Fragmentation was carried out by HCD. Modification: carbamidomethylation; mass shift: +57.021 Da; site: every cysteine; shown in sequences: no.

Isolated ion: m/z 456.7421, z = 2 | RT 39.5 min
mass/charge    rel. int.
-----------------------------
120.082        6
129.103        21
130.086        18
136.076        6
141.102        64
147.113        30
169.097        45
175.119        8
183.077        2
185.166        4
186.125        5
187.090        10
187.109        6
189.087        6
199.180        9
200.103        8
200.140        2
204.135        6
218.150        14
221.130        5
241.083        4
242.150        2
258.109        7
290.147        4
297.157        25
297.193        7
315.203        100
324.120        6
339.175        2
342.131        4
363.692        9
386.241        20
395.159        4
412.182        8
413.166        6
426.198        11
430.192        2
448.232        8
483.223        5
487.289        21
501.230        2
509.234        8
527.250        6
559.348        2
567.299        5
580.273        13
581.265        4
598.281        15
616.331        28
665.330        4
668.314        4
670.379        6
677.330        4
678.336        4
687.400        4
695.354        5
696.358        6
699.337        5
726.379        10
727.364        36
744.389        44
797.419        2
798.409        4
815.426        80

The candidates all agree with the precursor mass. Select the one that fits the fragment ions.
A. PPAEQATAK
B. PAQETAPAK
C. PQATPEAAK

Final answer: B, PAQETAPAK. The b and y ions that match come to 3 for A, 13 for B and 5 for C.

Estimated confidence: confident
Peak annotations:
m/z 129.103: y1-H2O
m/z 130.086: y1-NH3
m/z 141.102: a2
m/z 147.113: y1
m/z 169.097: b2
m/z 200.103: int. AQ
m/z 200.140: y2-H2O
m/z 218.150: y2
m/z 258.109: int. QE
m/z 297.157: b3
m/z 297.193: y3-H2O
m/z 315.203: y3
m/z 363.692: y7-H2O++
m/z 386.241: y4
m/z 426.198: b4
m/z 430.192: int. AQET
m/z 448.232: precursor-NH3++
m/z 487.289: y5
m/z 509.234: b5-H2O
m/z 527.250: b5
m/z 580.273: b6-H2O
m/z 598.281: b6
m/z 616.331: y6
m/z 677.330: b7-H2O
m/z 726.379: y7-H2O
m/z 727.364: y7-NH3
m/z 744.389: y7
m/z 797.419: y8-H2O
m/z 815.426: y8